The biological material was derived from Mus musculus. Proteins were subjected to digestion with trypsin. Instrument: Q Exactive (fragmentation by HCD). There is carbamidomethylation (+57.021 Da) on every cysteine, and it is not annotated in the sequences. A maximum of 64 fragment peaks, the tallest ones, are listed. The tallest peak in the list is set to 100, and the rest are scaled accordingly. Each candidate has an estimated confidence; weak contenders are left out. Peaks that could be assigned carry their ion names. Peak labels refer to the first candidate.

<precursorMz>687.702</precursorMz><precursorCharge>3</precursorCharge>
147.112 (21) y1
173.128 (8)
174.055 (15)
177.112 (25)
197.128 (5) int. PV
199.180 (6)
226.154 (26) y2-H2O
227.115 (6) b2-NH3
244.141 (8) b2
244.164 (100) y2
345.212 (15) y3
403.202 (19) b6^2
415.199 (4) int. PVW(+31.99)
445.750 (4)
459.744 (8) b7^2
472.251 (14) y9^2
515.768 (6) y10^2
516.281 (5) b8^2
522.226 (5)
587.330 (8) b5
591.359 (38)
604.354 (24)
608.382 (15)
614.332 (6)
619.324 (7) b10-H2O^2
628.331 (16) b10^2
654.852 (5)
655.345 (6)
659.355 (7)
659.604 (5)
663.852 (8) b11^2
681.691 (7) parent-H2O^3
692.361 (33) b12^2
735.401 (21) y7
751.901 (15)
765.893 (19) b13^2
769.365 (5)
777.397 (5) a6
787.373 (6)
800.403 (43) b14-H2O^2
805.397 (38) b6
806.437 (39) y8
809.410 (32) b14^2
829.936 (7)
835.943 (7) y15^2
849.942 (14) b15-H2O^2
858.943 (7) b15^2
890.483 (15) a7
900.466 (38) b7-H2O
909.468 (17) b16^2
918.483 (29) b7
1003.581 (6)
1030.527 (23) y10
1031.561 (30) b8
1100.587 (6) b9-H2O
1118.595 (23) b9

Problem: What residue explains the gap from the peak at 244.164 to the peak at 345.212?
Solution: For a gap of 101.048, the match is threonine (T), with residue mass 101.048.

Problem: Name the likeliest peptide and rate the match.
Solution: {"SRFPVW(+31.99)IISHAGFSVTPK": "90%"}

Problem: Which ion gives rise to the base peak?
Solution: What appears at m/z 244.164 is y2, namely the last 2 residues (PK), charge 1+.